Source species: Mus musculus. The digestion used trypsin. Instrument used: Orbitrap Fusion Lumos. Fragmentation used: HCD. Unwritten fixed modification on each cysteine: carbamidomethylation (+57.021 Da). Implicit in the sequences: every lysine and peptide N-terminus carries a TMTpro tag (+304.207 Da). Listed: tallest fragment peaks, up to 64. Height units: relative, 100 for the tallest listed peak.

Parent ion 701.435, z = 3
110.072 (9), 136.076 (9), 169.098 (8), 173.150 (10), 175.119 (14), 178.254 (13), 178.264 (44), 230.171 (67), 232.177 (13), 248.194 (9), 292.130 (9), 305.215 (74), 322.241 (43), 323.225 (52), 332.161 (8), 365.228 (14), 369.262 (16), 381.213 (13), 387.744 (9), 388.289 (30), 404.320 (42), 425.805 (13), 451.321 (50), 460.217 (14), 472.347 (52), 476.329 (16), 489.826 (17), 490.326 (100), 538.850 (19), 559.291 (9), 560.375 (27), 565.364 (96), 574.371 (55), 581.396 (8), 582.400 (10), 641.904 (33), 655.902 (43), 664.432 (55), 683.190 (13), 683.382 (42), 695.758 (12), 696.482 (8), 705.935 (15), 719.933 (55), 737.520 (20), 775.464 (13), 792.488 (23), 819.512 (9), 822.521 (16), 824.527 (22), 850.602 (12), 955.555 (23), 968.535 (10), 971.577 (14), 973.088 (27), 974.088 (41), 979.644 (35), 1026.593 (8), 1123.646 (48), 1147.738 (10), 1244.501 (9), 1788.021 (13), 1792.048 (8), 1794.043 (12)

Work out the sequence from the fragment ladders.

The precursor ion at m/z 701.435 carries charge 3+, so its neutral mass is 2101.283 Da.

y series from the C-terminal end, starting value H2O + H+ (19.018):
y1 451.321: +432.303 = K(+304.21)
y2 565.364: +114.043 = N
y3 664.432: +99.068 = V
y4 792.488: +128.056 = Q
y5 955.555: +163.067 = Y
y6 1026.593: +71.038 = A
y7 1123.646: +97.053 = P
Subtract the last y ion from the whole peptide (MH+): 978.64 = a stretch that the mass alone does not identify

From a start of one proton (1.007), the b ions read from the N-terminal end:
b1 737.520: +736.513 = K(+304.21) with the terminal +304.21
b2 850.602: +113.082 = L/I
b3 979.644: +129.042 = E
b5 1147.738: +168.094 = a gap that fits A + P (order open)

Match = KLEPAYQVNK, mass (calc.) = 2101.272 Da. The mass differences alone cannot distinguish L from I.

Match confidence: 99%
Peak identities: 451.32 y1+, 565.36 y2+, 664.43 y3+, 792.49 y4+, 955.56 y5+, 1026.59 y6+, 1123.65 y7+, 737.52 b1+, 369.26 b1++, 850.60 b2+, 425.81 b2++, 979.64 b3+, 490.33 b3++, 538.85 b4++, 1147.74 b5+, 574.37 b5++, 655.90 b6++, 719.93 b7++, 775.46 y4-NH3+, 695.76 prec-NH3+++, 169.10 int(PA), 292.13 int(YQ), 332.16 int(PAY), 460.22 int(PAYQ), 559.29 int(PAYQV), 136.08 Y immonium, 305.22 whole tag